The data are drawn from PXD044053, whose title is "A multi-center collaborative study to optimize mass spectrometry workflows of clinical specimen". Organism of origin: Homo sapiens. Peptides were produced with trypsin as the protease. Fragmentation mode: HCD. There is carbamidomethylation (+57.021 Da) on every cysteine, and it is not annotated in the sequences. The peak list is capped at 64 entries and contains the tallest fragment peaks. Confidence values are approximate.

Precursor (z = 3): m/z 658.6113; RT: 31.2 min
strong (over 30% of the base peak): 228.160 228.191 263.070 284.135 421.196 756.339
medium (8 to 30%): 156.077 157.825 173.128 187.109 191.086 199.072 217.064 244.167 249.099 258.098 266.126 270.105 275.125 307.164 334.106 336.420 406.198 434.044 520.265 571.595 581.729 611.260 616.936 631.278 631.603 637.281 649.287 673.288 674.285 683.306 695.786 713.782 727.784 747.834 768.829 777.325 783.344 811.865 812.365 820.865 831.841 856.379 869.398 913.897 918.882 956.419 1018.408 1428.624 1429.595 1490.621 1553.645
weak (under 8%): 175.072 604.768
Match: M[Oxidation]DAEFRHDSGYEVHHQ [0.99]
Calculated mass: 1972.8122 Da
Error: -0.1 ppm
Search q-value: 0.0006
Protein match: Amyloid-beta precursor protein (APP, P05067)
Protein positions: 671-686
Precursor neutral mass: 1972.812 Da
Cleavage: one end was not made by the enzyme
Order not shown by the fragments: F5-R6, H7-D8, Y11-E12, H15-Q16
Fragment matches:
b2-CH4SO	199.072
b2	263.070
y2-H2O	266.126
int(HH)	275.125
y2	284.135
b3	334.106
y3	421.196
y4	520.265
b10 2+	581.729
y10 2+	604.768
parent-CH4SO 3+	637.281
y11-NH3 2+	674.285
b12 2+	727.784
y12-NH3 2+	747.834
y12 2+	756.339
b13 2+	777.325
y13-H2O 2+	811.865
y6	812.365
y13 2+	820.865
y14 2+	856.379
y7	869.398
y15 2+	913.897
y8	956.419
b8	1018.408
b13	1553.645